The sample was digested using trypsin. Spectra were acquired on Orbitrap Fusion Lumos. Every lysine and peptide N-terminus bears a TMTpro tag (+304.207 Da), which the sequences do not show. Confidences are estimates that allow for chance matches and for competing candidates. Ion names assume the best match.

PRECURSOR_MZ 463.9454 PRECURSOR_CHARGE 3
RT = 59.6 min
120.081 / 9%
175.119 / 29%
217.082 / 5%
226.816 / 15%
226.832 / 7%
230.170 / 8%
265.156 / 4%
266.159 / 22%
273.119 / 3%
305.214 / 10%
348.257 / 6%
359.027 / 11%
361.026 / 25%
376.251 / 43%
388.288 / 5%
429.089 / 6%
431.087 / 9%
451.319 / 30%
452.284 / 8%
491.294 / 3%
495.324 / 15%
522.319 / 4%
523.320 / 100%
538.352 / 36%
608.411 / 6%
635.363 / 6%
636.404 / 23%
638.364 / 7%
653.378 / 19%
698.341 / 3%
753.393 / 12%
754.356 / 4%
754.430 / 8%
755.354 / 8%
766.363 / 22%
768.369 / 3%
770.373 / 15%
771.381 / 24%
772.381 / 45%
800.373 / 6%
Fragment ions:
F immonium	120.081
internal-TD	217.082
whole tag	305.214
a1+	348.257
b1+	376.251
y1+	451.319
a2+	495.324
b2+	523.320
y2+	538.352
a3+	608.411
y3-H2O+	635.363
b3+	636.404
y3+	653.378
y4+	754.430
Shortlist:
  AFITDSK, 0.99
Precursor mass error: -1.2 ppm
Cleavages seen: 6 of 6
Residues whose order the peaks leave open: none